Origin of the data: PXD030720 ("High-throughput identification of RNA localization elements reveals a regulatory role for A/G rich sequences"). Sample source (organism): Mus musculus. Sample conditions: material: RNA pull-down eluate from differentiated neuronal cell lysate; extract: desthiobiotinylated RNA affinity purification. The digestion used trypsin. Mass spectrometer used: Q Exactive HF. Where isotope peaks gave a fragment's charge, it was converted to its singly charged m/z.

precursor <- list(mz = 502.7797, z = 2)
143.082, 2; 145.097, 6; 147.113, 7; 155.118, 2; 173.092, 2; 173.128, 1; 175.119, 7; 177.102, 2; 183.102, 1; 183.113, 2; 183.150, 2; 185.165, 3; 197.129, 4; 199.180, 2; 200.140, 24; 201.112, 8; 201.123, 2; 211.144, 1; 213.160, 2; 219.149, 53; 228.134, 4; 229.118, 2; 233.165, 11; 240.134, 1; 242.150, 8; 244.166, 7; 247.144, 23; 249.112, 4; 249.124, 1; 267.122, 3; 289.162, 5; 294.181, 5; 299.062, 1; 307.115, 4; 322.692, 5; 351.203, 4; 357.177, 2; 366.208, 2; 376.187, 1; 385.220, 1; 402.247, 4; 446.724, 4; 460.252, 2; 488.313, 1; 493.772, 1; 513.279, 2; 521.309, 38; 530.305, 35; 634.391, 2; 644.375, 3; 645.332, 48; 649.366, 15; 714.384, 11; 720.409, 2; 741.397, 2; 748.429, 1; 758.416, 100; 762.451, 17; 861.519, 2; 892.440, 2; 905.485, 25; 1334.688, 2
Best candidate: VFLDQINR 99%
Modifications: none; Elemental formula: C45H73N13O13; Calculated mass: 1003.5451 Da; Mass error: -0.2 ppm; Backbone bonds with an ion: 7 of 7; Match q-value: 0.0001; Source protein: Protein O-glucosyltransferase 1 (Poglut1, Q8BYB9); Organism: Mus musculus; Residues the ladder does not order: none
Assigned peaks:
143.082, 2 = ?; 145.097, 6 = ?; 147.113, 7 = ?; 155.118, 2 = ?; 173.092, 2 = ?; 173.128, 1 = ?; 175.119, 7 = y1; 177.102, 2 = ?; 183.102, 1 = ?; 183.113, 2 = ?; 183.150, 2 = ?; 185.165, 3 = ?; 197.129, 4 = ?; 199.180, 2 = ?; 200.140, 24 = internal IN-CO; 201.112, 8 = ?; 201.123, 2 = internal LD-CO; 211.144, 1 = ?; 213.160, 2 = ?; 219.149, 53 = a2; 228.134, 4 = internal IN; 229.118, 2 = internal LD; 233.165, 11 = ?; 240.134, 1 = ?; 242.150, 8 = internal QI; 244.166, 7 = ?; 247.144, 23 = b2; 249.112, 4 = ?; 249.124, 1 = ?; 267.122, 3 = ?; 289.162, 5 = y2; 294.181, 5 = ?; 299.062, 1 = ?; 307.115, 4 = ?; 322.692, 5 = ?; 351.203, 4 = ?; 357.177, 2 = internal LDQ; 366.208, 2 = ?; 376.187, 1 = internal FLD; 385.220, 1 = y3-NH3; 402.247, 4 = y3; 446.724, 4 = ?; 460.252, 2 = ?; 488.313, 1 = ?; 493.772, 1 = p-H2O^2+; 513.279, 2 = y4-NH3; 521.309, 38 = ?; 530.305, 35 = y4; 634.391, 2 = ?; 644.375, 3 = ?; 645.332, 48 = y5; 649.366, 15 = ?; 714.384, 11 = ?; 720.409, 2 = ?; 741.397, 2 = ?; 748.429, 1 = ?; 758.416, 100 = y6; 762.451, 17 = ?; 861.519, 2 = ?; 892.440, 2 = ?; 905.485, 25 = y7; 1334.688, 2 = ?